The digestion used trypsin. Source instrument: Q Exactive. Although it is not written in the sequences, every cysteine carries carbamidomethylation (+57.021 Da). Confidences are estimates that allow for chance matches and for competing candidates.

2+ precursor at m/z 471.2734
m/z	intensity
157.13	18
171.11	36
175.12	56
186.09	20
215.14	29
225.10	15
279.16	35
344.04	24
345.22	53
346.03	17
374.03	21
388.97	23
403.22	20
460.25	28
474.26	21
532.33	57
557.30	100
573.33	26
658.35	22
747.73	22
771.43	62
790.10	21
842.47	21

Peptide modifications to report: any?
None to report.

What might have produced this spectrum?
VALTPDAVR (secure)

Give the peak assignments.
b2 at 171.11, y1 at 175.12, int LT at 215.14, y5²⁺ at 279.16, y3 at 345.22, y4 at 460.25, y5 at 557.30, y6 at 658.35, y7 at 771.43, y8 at 842.47

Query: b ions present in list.
b2.

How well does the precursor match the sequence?
Theory gives m/z 471.2744; the error is then -2.1 ppm.